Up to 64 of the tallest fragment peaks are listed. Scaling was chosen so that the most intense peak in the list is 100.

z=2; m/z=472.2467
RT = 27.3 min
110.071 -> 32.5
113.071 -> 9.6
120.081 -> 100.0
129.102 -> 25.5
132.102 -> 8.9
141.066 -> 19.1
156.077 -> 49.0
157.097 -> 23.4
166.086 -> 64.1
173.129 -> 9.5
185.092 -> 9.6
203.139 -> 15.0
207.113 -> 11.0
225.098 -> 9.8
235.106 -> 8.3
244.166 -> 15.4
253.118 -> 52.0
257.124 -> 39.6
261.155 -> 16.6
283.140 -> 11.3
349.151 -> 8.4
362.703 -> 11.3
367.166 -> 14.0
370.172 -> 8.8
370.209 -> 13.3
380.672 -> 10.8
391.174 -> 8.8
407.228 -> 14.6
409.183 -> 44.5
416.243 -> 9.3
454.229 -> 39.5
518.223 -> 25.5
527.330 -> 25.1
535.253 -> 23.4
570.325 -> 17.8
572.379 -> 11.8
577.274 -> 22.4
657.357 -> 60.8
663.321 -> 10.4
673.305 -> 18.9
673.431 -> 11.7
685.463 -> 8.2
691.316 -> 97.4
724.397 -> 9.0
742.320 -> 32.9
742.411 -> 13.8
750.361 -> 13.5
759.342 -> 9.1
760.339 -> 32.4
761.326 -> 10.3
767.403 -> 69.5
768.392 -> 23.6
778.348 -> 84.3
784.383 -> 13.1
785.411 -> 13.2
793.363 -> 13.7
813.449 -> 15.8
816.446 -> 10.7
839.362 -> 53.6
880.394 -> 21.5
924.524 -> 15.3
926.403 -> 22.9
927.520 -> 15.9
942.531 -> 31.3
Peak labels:
m/z 156.077: y1
m/z 257.124: y2
m/z 370.209: y3
m/z 570.325: y5
m/z 657.357: y6
m/z 785.411: y7
m/z 767.403: y7-H2O
m/z 768.392: y7-NH3
m/z 141.066: b2-H2O
m/z 110.071: imm(H)
Best candidate: GTQSVTLTH (confidence 0.99)
Formula: C39H66N12O15; Calculated mass: 942.4771 Da; Precursor error: +1.9 ppm; Matched intensity: 22%; Protein: Helicase MOV-10 (MOV10, Q9HCE1); Residues: 159-167; Taxon: Homo sapiens; Residues whose order the peaks leave open: G1-T2, V5-T6
Probable second peptide in the scan: SPSHPANSF (2+, m/z 472.22): y1 166.086, b2 185.092, y2 253.118, b4 409.183, y5 535.253, b6 577.274, b7 691.316, y7 759.342, b8 778.348

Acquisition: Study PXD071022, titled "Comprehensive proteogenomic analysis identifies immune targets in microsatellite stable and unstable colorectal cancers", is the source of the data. The sample was sourced from Homo sapiens. Sample details: material: primary tumor tissue (colon); clinical group: colorectal adenocarcinoma; extract: HLA class I peptides (W6/32 immunoprecipitation). Protease: none. Spectrometer: Orbitrap Ascend.